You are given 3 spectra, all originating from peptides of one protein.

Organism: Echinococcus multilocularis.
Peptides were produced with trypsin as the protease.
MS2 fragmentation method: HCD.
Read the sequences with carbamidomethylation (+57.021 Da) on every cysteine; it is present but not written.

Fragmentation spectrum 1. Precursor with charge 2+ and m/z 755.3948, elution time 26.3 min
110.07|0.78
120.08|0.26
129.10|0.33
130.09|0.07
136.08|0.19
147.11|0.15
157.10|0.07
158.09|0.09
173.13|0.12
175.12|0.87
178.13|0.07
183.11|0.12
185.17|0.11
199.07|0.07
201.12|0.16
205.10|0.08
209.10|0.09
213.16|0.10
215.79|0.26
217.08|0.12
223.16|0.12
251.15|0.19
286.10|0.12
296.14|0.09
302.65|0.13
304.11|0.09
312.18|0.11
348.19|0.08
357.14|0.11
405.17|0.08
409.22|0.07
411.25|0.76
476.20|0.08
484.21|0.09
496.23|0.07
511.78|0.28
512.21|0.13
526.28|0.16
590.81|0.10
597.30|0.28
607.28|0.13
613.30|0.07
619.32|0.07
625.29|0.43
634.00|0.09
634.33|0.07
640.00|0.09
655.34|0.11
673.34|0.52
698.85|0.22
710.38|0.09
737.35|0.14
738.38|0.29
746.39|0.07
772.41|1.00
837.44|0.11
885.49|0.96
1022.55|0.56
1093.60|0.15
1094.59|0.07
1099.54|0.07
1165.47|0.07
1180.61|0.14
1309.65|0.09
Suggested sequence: ISESAHLVFDVHR
Posterior probability: 99%
Fragment assignments: 110.07 is immonium H; 120.08 is immonium F; 158.09 is y1-NH3; 173.13 is a2; 175.12 is y1; 183.11 is b2-H2O; 185.17 is internal-LV-CO; 199.07 is internal-SE-H2O; 201.12 is b2; 209.10 is internal-AH; 213.16 is internal-LV; 217.08 is internal-SE; 223.16 is internal-HL-CO; 251.15 is internal-HL; 286.10 is internal-SES-H2O; 296.14 is internal-SAH; 304.11 is internal-SES; 312.18 is y2; 409.22 is internal-SAHL; 411.25 is y3; 511.78 is y8++; 526.28 is y4; 590.81 is y10++; 597.30 is a6; 607.28 is b6-H2O; 625.29 is b6; 655.34 is y11++; 673.34 is y5; 698.85 is y12++; 710.38 is a7; 738.38 is b7; 746.39 is precursor-H2O++; 772.41 is y6; 837.44 is b8; 885.49 is y7; 1022.55 is y8; 1093.60 is y9; 1099.54 is b10

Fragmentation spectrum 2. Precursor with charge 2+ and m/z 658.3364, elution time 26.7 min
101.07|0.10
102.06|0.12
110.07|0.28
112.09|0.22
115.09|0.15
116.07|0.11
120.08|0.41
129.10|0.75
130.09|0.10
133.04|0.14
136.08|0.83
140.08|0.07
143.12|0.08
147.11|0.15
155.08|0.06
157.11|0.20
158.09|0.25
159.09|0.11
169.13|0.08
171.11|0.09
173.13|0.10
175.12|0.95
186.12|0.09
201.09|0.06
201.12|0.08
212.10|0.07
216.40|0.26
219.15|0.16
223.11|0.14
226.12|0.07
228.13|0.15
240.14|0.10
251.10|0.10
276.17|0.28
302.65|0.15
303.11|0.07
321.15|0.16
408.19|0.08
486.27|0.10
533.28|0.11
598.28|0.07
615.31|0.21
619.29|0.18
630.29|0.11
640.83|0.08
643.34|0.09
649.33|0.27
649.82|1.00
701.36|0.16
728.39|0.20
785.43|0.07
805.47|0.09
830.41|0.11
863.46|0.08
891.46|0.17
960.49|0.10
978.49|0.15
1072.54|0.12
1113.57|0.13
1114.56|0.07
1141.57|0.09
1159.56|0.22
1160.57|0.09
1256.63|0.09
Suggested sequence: RSLEELYSYR
Posterior probability: 99%
Fragment assignments: 102.06 is immonium E; 112.09 is immonium R-NH3; 136.08 is immonium Y; 157.11 is y1-H2O; 158.09 is y1-NH3; 173.13 is internal-SL-CO; 175.12 is y1; 201.12 is internal-SL; 223.11 is internal-YS-CO; 251.10 is internal-YS; 321.15 is y2-NH3; 408.19 is y3-NH3; 486.27 is b4; 598.28 is b5-NH3; 615.31 is b5; 649.33 is precursor-H2O++; 649.82 is precursor-NH3++; 701.36 is y5; 728.39 is b6; 830.41 is y6; 863.46 is a7; 891.46 is b7; 960.49 is b8-H2O; 978.49 is b8; 1072.54 is y8; 1141.57 is b9; 1159.56 is y9

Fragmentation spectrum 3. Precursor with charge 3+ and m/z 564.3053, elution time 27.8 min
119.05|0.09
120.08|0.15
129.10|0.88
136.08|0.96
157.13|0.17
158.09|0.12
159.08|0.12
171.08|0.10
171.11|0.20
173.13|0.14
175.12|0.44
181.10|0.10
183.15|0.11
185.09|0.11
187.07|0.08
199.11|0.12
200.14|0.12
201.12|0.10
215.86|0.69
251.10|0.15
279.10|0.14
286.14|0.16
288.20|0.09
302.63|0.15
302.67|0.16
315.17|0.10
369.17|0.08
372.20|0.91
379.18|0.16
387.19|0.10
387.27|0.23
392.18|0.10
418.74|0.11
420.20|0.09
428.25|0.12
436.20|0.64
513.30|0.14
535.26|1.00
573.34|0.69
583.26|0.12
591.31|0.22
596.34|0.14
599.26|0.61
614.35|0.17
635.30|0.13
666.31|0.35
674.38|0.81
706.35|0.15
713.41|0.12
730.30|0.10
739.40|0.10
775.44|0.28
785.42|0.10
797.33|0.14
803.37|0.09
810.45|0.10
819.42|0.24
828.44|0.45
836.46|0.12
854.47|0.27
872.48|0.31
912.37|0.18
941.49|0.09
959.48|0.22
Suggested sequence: IAKDYIDPTTGEVLR
Posterior probability: 99%
Fragment assignments: 136.08 is immonium Y; 157.13 is a2; 158.09 is y1-NH3; 175.12 is y1; 286.14 is internal-GEV; 288.20 is y2; 387.19 is internal-TGEV; 387.27 is y3; 392.18 is internal-DYI; 428.25 is b4; 573.34 is y5; 591.31 is b5; 674.38 is y6; 775.44 is y7; 819.42 is b7; 854.47 is y8-H2O; 872.48 is y8
Probable co-eluting peptide: KVGEVTVDMMYGGM[Oxidation]R [z=3] - 379.18 is y3; 436.20 is y4; 513.30 is b5; 599.26 is y5; 614.35 is b6; 730.30 is y6; 828.44 is b8; 959.48 is b9

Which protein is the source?
Adenylosuccinate synthetase (EmuJ_001056900, A0A068YL28).

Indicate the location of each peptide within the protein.
ISESAHLVFDVHR (92-104), RSLEELYSYR (175-184), IAKDYIDPTTGEVLR (334-348).

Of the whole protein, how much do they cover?
The coverage comes to 38 of 443 residues, or 9%.